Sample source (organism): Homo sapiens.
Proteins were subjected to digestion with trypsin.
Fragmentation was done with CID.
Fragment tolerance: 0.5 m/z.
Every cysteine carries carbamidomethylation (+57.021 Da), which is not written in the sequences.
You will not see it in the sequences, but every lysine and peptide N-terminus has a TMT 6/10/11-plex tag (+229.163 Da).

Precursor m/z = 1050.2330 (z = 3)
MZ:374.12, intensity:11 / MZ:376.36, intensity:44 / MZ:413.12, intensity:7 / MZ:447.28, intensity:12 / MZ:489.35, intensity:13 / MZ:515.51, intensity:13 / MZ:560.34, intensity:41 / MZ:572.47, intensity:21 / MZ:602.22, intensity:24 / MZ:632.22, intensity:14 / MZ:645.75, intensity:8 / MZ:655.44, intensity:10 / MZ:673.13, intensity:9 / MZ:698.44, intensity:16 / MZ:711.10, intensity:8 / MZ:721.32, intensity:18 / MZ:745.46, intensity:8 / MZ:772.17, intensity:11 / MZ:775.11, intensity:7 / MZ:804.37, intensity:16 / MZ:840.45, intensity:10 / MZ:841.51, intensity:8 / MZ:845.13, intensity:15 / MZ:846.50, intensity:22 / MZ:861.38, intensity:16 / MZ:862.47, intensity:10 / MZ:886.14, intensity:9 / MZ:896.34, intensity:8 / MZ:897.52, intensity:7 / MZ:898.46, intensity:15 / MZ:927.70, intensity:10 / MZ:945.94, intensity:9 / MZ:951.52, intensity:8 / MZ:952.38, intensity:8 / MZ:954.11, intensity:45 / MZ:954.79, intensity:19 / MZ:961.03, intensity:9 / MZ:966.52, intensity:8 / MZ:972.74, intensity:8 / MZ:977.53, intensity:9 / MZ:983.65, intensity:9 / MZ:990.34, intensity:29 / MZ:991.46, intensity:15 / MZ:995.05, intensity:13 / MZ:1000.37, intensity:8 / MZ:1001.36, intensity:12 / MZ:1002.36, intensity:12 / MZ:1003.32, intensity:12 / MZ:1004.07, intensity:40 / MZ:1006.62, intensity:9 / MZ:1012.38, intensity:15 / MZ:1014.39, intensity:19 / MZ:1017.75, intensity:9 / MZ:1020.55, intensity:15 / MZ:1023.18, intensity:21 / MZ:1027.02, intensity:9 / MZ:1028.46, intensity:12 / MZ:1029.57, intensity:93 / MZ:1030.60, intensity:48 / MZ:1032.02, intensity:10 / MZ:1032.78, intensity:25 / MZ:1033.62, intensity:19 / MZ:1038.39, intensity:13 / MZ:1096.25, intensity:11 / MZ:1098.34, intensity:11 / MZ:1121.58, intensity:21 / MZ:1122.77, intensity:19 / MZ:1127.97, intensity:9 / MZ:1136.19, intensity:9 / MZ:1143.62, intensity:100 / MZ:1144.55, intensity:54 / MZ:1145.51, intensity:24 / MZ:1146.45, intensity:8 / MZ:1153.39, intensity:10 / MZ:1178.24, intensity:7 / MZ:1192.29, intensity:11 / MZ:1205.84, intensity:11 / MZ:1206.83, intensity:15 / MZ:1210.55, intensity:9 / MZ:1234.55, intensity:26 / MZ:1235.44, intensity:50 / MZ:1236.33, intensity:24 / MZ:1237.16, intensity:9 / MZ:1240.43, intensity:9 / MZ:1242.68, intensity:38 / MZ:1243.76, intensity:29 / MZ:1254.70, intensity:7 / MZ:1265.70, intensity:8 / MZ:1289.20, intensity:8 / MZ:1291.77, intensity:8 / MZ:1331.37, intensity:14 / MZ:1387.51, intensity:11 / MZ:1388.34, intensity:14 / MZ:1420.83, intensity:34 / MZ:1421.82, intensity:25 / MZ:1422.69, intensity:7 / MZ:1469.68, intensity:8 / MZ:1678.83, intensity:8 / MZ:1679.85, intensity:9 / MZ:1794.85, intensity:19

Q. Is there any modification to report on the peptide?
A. None.

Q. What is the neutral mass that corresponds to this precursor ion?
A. Subtract 1.00728 from the m/z and multiply the result by 3: 3147.677 Da.

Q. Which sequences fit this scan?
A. LLEIYEMLGEEEDIVNPSNELIK 0.99

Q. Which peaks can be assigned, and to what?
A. y1 376.36 | y2 489.35 | y3 602.22 | y7 1029.57 | y7^2+ 515.51 | y8 1143.62 | y8^2+ 572.47 | y9 1242.68 | y16^2+ 1014.39 | b4 698.44 | b5 861.38 | b6 990.34 | b7 1121.58 | b8 1234.55 | b9 1291.77 | b10 1420.83 | b12 1678.83 | b14^2+ 954.11 | b22^2+ 1387.51 | b5 13C 862.47 | b6 13C 991.46 | y7 13C 1030.60 | b7 13C 1122.77 | y9 13C 1243.76 | b10 13C 1421.82 | b12 13C 1679.85

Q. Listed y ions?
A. y1, y2, y3, y7, y8, y9 and y16.